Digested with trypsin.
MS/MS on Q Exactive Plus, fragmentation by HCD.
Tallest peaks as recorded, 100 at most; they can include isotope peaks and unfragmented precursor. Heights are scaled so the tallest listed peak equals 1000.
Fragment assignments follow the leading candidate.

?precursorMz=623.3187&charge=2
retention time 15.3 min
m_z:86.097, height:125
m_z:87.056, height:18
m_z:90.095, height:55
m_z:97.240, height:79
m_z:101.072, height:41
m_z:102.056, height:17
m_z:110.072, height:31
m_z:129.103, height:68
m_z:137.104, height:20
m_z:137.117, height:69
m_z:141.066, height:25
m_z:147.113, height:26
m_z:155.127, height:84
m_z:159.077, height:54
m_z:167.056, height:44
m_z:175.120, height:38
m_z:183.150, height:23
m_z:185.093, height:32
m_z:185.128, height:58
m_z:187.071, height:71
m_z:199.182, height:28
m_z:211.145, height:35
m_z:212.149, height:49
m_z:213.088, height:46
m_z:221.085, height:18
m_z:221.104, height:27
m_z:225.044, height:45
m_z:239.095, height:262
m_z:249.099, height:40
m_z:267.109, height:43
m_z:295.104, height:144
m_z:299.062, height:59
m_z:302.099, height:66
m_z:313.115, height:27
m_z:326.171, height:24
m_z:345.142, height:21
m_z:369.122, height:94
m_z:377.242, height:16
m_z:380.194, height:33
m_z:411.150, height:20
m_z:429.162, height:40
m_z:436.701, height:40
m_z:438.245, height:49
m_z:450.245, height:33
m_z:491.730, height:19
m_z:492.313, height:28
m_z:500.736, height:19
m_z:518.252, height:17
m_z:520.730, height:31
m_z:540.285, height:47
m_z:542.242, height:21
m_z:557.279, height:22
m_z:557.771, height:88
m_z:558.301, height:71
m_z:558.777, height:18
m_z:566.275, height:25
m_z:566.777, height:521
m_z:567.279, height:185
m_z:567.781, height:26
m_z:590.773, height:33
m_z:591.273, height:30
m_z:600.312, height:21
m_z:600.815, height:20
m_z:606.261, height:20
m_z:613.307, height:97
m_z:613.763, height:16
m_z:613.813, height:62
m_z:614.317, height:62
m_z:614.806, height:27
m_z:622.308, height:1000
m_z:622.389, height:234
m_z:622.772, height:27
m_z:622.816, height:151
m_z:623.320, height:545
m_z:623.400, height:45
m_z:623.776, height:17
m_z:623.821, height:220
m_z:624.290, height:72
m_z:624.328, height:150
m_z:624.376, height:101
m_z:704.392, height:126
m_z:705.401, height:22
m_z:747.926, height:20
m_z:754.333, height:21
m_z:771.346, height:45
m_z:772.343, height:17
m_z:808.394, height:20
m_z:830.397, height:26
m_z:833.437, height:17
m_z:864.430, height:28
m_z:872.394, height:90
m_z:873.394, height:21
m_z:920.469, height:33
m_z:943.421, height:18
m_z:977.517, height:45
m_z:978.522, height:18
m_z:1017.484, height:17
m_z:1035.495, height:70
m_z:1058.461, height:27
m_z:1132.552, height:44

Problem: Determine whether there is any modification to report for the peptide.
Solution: The answer is yes: a heavy SILAC label on K10 and a heavy SILAC label on K12.

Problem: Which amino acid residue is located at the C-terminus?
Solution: That is lysine (K).

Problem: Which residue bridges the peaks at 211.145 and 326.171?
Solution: The residue mass of aspartate (D) is 115.027, which matches the gap of 115.026.

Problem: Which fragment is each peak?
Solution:
  155.127 y1 +K(+8)
  212.149 y2 +G
  492.313 y5 +GSK(+8)
  704.392 y7 +PD
  833.437 y8 +E
  920.469 y9 +S
  1035.495 y10 +D
  518.252 y10 2+
  1132.552 y11 +P
  566.777 y11 2+
  211.145 b2 +IP
  326.171 b3 +D
  542.242 b5 +SE
  754.333 b7 +PD
  137.117 y1-H2O
  1017.484 y10-H2O
  557.771 y11-H2O 2+
  183.150 a2
  614.806 precursor-NH3 2+
  623.320 precursor 2+
  429.162 internal PDSE
  86.097 immonium L/I
  102.056 immonium E
  567.279 y11 2+ isotope
  567.781 y11 2+ 2nd isotope
  623.821 precursor 2+ isotope
  624.328 precursor 2+ 2nd isotope
  705.401 y7 isotope

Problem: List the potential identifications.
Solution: IPDSEPDGSK(+8)GK(+8)
Certainty: 99%

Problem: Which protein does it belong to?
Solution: Uncharacterized protein, isoform C (Dmel\CG9784, M9PHS8), residues 12 to 23.

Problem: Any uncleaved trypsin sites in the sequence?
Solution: No missed cleavages.